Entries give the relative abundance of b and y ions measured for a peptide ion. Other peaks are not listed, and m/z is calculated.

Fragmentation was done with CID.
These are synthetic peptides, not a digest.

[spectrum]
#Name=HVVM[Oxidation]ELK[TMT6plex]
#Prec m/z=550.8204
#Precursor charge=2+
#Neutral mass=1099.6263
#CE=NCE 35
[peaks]
864.506 <100> y5
237.135 <52> b2
376.276 <42> y1
489.360 <25> y2
765.438 <25> y4
725.365 <16> b6
483.238 <13> b4
612.281 <13> b5
618.402 <13> y3
336.203 <10> b3
383.223 <5> y4^2
482.291 <5> y6^2
963.575 <4> y6

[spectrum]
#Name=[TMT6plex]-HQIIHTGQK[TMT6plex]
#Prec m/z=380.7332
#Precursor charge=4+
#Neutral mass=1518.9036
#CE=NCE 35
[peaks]
367.229 <100> b1
504.334 <47> y2
248.147 <40> b2^2
456.777 <32> y6^2
429.761 <30> b5^2
339.533 <27> b7^3
495.288 <27> b2
513.319 <27> y7^2
331.705 <19> y4^2
561.356 <19> y3
304.690 <17> b3^2
320.526 <16> b6^3
184.118 <13> b1^2
252.671 <12> y2^2
361.232 <12> b4^2
721.456 <12> b4
400.235 <10> y5^2
508.796 <10> b7^2
342.548 <9> y7^3
577.348 <9> y8^2
286.843 <7> b5^3
480.285 <7> b6^2
281.182 <6> y3^2
662.403 <5> y4
608.372 <4> b3
572.825 <2> b8^2
188.642 <1> y1^2
267.159 <1> y5^3
382.219 <1> b8^3

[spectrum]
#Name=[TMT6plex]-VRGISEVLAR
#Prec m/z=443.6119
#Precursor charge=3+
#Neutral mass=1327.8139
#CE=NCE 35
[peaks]
587.351 <100> y5
542.361 <86> b3
485.798 <84> b7^2
458.309 <78> y4
577.858 <45> b9^2
422.748 <38> y8^2
359.240 <35> y3
175.119 <27> y1
674.383 <26> y6
436.264 <22> b6^2
243.174 <17> b2^2
394.237 <17> y7^2
371.742 <10> b5^2
246.156 <9> y2
329.239 <9> b1
337.695 <9> y6^2
844.489 <8> y8
970.588 <8> b7
229.658 <7> y4^2
271.684 <7> b3^2
328.226 <5> b4^2
871.520 <4> b6
500.799 <3> y9^2
787.467 <3> y7
294.179 <1> y5^2
655.445 <1> b4
1083.672 <1> b8

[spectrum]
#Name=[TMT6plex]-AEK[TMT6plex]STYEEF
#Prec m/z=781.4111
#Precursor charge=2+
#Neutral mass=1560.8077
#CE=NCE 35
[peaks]
698.872 <100> b8^2
634.350 <84> b7^2
569.829 <21> b6^2
488.297 <13> b5^2
430.250 <6> b2
1132.572 <6> y7
437.774 <4> b4^2
1261.615 <4> y8
301.207 <3> b1
424.171 <2> y3
874.540 <2> b4
975.588 <2> b5
1138.651 <2> b6
1267.693 <2> b7
688.282 <1> y5
787.508 <1> b3

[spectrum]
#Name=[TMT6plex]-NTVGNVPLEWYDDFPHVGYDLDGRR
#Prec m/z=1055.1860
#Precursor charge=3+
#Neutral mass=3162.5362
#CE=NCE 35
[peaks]
716.360 <100> y12^2
814.462 <38> b6
1024.599 <36> b8
1732.838 <34> b13
773.873 <31> y13^2
1388.658 <31> b22^2
1274.603 <28> b20^2
715.394 <24> b5
1153.641 <21> b9
1005.958 <19> y16^2
1617.811 <16> b12
594.299 <12> y10^2
388.242 <10> y3
1107.047 <10> b17^2
1225.082 <10> y20^2
642.826 <9> y11^2
731.379 <9> y6
894.443 <9> y7
1175.548 <9> y19^2
1217.089 <9> b19^2
1310.614 <9> y22^2
1339.721 <9> b10
1410.672 <9> y24^2
1495.219 <9> b24^2
1879.906 <9> b14
544.329 <7> b3
616.353 <7> y5
911.515 <7> b7
912.919 <7> y15^2
951.464 <7> y8
447.725 <5> y7^2
601.351 <5> b4
831.387 <5> y14^2
1057.513 <5> b16^2
1127.022 <5> y18^2
1282.104 <5> y21^2
1284.644 <5> y11
1360.149 <5> y23^2
1417.169 <5> b23^2
1431.713 <5> y12
1502.784 <5> b11
344.213 <3> b1
445.261 <3> b2
503.268 <3> y4
1187.592 <3> y10
1331.145 <3> b21^2
1070.480 <2> y17^2
1135.558 <2> b18^2

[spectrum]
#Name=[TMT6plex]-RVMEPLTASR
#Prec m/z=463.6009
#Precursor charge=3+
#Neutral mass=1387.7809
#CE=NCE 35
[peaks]
373.215 <100> b4^2
644.373 <97> y6
616.380 <66> b3
607.842 <63> b9^2
434.236 <47> y4
386.271 <46> b1
564.326 <44> b8^2
528.807 <36> b7^2
547.320 <26> y5
421.741 <22> b5^2
175.119 <18> y1
478.283 <18> b6^2
274.164 <15> y5^2
308.694 <15> b3^2
333.188 <10> y3
452.731 <9> y8^2
322.690 <8> y6^2
387.211 <7> y7^2
193.639 <6> b1^2
262.151 <6> y2
243.174 <5> b2^2
745.423 <5> b4
773.415 <4> y7
502.266 <3> y9^2
485.340 <2> b2
131.579 <1> y2^2
904.456 <1> y8
955.560 <1> b6

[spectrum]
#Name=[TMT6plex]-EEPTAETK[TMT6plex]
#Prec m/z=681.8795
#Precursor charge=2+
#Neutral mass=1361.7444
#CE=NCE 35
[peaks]
875.504 <100> y6
488.255 <73> b2
477.323 <38> y2
359.213 <28> b1
1004.546 <18> y7
886.436 <16> b6
376.276 <8> y1
778.451 <8> y5
757.393 <7> b5
606.366 <6> y3
987.483 <5> b7
585.308 <3> b3
686.356 <3> b4
677.403 <2> y4

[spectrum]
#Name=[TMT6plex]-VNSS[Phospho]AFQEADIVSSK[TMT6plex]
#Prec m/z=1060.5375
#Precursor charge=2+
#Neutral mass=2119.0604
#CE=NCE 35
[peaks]
762.492 <100> y5
550.340 <58> y3
1423.763 <55> y11
948.556 <52> y7
1358.583 <36> b10
1043.476 <35> b7
649.408 <34> y4
1077.599 <32> y8
1352.726 <32> y10
877.519 <31> y6
1205.657 <24> y9
443.282 <23> b2
376.276 <22> y1
1243.556 <22> b9
915.417 <20> b6
1570.735 <20> b12
463.308 <17> y2
1172.519 <17> b8
1471.667 <13> b11
530.314 <12> b3
329.239 <10> b1
896.422 <7> y14^2
1791.836 <5> y14
1590.761 <4> y12
1677.793 <4> y13
603.332 <2> y9^2
676.867 <2> y10^2
697.312 <2> b4
712.385 <2> y11^2
768.349 <2> b5
1657.767 <2> b13
1744.799 <2> b14
474.782 <1> y7^2
539.303 <1> y8^2